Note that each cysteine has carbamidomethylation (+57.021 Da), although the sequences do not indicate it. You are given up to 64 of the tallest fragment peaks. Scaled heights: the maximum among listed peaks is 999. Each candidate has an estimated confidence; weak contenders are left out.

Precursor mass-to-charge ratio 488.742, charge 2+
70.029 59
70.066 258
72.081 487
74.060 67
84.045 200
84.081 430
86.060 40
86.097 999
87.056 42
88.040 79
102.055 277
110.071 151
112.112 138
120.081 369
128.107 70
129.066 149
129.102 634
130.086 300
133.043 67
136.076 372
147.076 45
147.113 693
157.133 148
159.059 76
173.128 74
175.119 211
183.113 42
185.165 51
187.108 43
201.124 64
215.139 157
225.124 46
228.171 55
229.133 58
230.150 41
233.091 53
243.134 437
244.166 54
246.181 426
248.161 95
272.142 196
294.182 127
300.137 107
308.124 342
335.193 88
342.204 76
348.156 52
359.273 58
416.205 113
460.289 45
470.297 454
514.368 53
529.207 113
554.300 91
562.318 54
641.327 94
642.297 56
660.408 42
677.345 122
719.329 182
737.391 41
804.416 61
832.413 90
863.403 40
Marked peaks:
  147.113 y1 +K
  248.161 y2 +T
  335.193 y3 +S
  562.318 y5 +NL
  677.345 y6 +D
  300.137 b2 +(+26.02)-LC
  529.207 b4 +DN
  129.102 y1-H2O
  130.086 y1-NH3
  230.150 y2-H2O
  112.112 a1
  272.142 a2
  74.060 imm T
  84.081 imm K-NH3
  86.097 imm L/I
  87.056 imm N
  88.040 imm D
  133.043 imm C(cam)
Match: (+26.02)-LCDNLSTK
Match confidence: good
Not ruled out: none in contention
Modifications: an acetaldehyde adduct on the N-terminus
Backbone bonds with an ion: 6 of 7
Precursor neutral mass: 975.469 Da

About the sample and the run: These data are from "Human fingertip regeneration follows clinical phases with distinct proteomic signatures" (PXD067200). The sample under study is from Homo sapiens. Recorded for this sample: material: wound fluid; clinical group: fingertip amputation wound; treatment: silicone finger cap. Proteolysis was carried out with trypsin. The instrument was Q Exactive HF.